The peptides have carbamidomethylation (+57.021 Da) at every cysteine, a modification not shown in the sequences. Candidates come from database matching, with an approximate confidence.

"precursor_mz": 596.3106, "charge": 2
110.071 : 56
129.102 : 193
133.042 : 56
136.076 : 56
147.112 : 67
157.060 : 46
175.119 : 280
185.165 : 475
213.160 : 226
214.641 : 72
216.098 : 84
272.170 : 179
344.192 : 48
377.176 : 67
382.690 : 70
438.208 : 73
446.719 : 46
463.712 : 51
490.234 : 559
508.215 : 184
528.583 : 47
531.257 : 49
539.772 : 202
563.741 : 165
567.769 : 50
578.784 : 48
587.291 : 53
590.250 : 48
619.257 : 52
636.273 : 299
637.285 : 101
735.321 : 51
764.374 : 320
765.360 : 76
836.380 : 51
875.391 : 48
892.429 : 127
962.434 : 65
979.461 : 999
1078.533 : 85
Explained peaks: y1 (175.119) | a2 (185.165) | b2 (213.160) | SQ internal (216.098) | SQK internal (344.192) | y3 (377.176) | y6++ (382.690) | y7-NH3++ (438.208) | y7++ (446.719) | y8++ (490.234) | y4 (508.215) | y9-NH3++ (531.257) | y9++ (539.772) | y5-NH3 (619.257) | y5 (636.273) | y6 (764.374) | y7 (892.429) | y8-NH3 (962.434) | y8 (979.461) | y9 (1078.533)
Peptide candidates: {"IVSQKQMSDR": "almost certain, 99%"}
Mods: none | Mass error: -0.9 ppm | Intensity explained: 74% | Stretches of unproven order: S8-D9

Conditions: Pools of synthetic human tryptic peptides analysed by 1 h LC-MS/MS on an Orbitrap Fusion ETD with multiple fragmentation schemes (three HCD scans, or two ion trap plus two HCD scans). The sample: run type: standard. Fragmented by HCD. Sample: chemically synthesised peptides.